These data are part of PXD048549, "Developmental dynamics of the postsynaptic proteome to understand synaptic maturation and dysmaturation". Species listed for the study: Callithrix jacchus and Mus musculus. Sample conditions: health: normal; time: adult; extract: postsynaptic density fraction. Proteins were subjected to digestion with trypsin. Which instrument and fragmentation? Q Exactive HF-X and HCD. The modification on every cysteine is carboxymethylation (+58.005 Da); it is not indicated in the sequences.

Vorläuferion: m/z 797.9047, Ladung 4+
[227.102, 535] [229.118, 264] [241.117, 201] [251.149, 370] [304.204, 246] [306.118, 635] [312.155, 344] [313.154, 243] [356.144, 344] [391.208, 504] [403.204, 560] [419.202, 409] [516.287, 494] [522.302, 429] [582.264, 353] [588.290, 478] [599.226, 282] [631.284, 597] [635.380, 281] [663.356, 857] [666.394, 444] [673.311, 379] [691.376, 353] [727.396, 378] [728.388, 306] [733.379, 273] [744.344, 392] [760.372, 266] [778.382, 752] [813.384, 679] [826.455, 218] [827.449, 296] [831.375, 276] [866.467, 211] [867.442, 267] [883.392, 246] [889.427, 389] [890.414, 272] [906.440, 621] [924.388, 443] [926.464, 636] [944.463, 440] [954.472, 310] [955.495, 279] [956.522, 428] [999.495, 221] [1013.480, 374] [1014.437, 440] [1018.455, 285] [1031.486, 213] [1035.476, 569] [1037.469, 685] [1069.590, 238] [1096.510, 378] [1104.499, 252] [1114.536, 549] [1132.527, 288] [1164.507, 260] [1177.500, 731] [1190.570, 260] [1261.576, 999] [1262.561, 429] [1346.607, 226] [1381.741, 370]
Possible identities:
* NSKPVHTTILNPHIHLMGDESACIAYIR, toss-up, 60%
Peak identities: b3-NH3 313.154; y4 522.302; y5 635.380; b6 663.356; y7 867.442; y8 954.472
Looks chimeric with: MYGAHLASISTPEEQDFINNR [z=3] - y3 403.204; y4 516.287; b6 673.311; b7 744.344; y6 778.382; b8 831.375; y7 906.440; b9 944.463; y8 1035.476; y10 1261.576